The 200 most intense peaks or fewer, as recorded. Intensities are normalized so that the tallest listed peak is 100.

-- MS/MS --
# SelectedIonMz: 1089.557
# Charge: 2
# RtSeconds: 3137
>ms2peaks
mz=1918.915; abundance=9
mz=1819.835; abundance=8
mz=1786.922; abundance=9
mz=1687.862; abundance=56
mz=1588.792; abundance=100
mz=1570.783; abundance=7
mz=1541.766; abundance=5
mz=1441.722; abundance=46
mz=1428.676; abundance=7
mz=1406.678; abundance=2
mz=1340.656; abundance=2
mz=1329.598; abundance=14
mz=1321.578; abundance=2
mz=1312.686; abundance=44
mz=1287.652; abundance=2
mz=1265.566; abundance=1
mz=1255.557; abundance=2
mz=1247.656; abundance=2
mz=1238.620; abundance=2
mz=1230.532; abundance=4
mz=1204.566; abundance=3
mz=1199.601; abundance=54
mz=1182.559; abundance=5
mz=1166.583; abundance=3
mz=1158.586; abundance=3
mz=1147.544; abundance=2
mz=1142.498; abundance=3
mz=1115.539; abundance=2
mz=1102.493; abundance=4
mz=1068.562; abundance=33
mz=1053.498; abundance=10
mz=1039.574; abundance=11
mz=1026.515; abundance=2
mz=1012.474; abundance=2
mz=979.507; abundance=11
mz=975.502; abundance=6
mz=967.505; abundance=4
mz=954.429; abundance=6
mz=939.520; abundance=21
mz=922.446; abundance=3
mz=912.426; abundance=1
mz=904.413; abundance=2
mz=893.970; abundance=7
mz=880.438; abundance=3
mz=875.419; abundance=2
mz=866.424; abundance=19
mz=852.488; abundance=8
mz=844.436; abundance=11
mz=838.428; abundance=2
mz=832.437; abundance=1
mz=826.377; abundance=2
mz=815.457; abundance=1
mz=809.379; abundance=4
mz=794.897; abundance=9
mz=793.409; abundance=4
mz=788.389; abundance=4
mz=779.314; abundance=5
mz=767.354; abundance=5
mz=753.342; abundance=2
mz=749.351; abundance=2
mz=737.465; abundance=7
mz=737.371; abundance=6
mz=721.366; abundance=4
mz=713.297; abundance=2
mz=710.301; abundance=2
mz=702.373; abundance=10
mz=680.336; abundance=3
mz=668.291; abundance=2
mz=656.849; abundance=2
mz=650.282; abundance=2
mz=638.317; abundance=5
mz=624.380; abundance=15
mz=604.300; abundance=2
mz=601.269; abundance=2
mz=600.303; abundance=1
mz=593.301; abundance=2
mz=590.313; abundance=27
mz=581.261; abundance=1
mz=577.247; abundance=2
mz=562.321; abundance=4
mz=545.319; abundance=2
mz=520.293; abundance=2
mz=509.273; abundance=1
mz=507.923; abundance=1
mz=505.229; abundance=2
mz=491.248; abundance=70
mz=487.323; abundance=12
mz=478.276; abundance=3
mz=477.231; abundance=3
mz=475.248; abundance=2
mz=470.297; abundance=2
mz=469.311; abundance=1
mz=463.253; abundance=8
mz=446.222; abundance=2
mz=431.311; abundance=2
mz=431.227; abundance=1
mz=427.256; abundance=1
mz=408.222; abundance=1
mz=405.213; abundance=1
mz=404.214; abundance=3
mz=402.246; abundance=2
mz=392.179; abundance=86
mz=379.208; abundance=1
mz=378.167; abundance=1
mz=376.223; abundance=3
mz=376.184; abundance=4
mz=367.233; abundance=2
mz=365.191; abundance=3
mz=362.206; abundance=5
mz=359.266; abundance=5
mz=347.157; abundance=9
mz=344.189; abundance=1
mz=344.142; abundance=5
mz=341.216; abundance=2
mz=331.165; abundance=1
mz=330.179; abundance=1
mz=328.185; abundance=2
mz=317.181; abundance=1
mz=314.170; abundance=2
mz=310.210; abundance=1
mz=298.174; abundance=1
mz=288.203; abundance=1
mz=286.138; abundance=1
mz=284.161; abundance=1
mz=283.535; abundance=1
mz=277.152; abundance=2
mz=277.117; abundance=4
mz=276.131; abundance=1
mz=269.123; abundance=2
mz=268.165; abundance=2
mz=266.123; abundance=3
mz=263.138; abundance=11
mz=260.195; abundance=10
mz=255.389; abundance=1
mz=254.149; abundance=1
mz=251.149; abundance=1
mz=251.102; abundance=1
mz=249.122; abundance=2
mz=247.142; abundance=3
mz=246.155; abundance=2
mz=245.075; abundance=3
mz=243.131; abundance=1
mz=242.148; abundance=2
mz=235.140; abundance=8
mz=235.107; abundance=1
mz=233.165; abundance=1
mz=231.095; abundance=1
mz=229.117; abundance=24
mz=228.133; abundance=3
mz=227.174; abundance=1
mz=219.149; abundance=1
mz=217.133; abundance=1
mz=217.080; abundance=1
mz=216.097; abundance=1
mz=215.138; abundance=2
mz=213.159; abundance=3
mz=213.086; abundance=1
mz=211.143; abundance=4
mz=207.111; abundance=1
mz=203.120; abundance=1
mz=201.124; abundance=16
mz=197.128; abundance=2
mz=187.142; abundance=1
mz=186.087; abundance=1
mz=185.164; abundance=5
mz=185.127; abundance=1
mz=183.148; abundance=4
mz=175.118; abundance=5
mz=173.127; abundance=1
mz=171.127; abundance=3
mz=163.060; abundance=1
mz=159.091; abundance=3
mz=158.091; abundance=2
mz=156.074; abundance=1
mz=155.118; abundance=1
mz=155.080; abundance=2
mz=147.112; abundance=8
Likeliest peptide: DIYVVFELMESDLHQVIK
How sure: 0.99
Other possibilities: -
Calculated mass: 2177.1078 Da | Share of listed intensity explained: 74% | Backbone bonds with an ion: 16 of 17 | Observed mass: 2177.099 Da | Stretches of unproven order: D1-I2
Annotation: y1 = 147.112; int. VI-CO = 185.164; a2 = 201.124; int. VI = 213.159; int. EL-CO = 215.138; int. ES = 217.080; int. VF-CO = 219.149; int. QV = 228.133; b2 = 229.117; int. YV-CO = 235.140; int. EL = 243.131; int. VF = 247.142; int. FE-CO = 249.122; int. LH = 251.149; y2 = 260.195; int. YV = 263.138; int. HQ = 266.123; int. FE = 277.117; int. IY = 277.152; int. QVI = 341.216; y3 = 359.266; int. YVV = 362.206; int. HQV = 365.191; int. VFE = 376.184; int. IYV = 376.223; int. LHQ = 379.208; b3 = 392.179; a4 = 463.253; y4-H2O = 469.311; y4-NH3 = 470.297; int. VVFE = 475.248; int. LHQV = 478.276; y4 = 487.323; b4 = 491.248; int. YVVF = 509.273; a5 = 562.321; b5 = 590.313; y10++ = 600.303; y5 = 624.380; y11++ = 656.849; y12++ = 721.366; y6 = 737.465; y13++ = 794.897; a7 = 838.428; y14++ = 844.436; y7 = 852.488; b7 = 866.424; y15++ = 893.970; y8 = 939.520; y16++ = 975.502; b8 = 979.507; y9 = 1068.562; y10 = 1199.601; y11 = 1312.686; y12 = 1441.722; y13-H2O = 1570.783; y13 = 1588.792; y14 = 1687.862; y15 = 1786.922; b15 = 1819.835; b16 = 1918.915

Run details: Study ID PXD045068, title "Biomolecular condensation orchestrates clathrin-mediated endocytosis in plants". Source species: Arabidopsis thaliana. Conditions of this sample: strain: PSB-D; material: cell suspension culture. Digestion enzyme: trypsin. Mass spectrometer used: Q Exactive.